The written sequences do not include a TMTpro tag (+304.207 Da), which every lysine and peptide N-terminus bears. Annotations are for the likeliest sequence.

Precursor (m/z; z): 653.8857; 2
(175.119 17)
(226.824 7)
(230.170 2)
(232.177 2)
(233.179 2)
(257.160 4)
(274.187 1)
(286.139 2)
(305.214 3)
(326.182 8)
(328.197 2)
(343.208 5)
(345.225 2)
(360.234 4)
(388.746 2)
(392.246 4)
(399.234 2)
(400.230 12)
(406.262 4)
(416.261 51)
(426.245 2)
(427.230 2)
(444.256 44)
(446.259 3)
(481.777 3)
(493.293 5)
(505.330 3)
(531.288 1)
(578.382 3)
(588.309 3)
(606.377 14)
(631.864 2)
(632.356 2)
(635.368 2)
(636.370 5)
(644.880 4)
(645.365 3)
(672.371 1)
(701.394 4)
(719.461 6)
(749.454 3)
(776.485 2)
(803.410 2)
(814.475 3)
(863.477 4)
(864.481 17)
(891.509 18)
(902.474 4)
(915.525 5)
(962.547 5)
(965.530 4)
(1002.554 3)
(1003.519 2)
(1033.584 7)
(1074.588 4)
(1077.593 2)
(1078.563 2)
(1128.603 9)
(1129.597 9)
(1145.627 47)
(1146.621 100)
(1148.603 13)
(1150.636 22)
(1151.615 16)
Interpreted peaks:
| m/z | ion |
|---|---|
| 175.119 | y1 |
| 257.160 | y2-NH3 |
| 274.187 | y2 |
| 286.139 | internal IGD |
| 305.214 | intact tag |
| 328.197 | y3-NH3 |
| 345.225 | y3 |
| 392.246 | b1 |
| 399.234 | y4-NH3 |
| 416.261 | y4 |
| 493.293 | b2 |
| 531.288 | y5 |
| 578.382 | a3 |
| 588.309 | y6 |
| 606.377 | b3 |
| 644.880 | p-H2O^2+ |
| 701.394 | y7 |
| 719.461 | b4 |
| 776.485 | b5 |
| 814.475 | y8 |
| 891.509 | b6 |
| 915.525 | y9 |
| 962.547 | b7 |
| 1033.584 | b8 |
Putative peptide: STIIGDAAVR
Chance of being right: 99%
Not ruled out: -
Modified residues: only the fixed ones
Monoisotopic mass: 1305.7577 Da
Intensity explained: 30%
Cleavages seen: 9 of 9
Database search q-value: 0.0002
Residues whose order the peaks leave open: none
Apparently also in the isolation window: TVMLDTPAR (2+, m/z 654.37): y3 343.208, y4 444.256, b2 505.330, b3 636.370, y6 672.371, b4 749.454, y7 803.410, b5 864.481, y8 902.474, b6 965.530

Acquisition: The proteins had been digested by trypsin. The instrument was Orbitrap Fusion Lumos.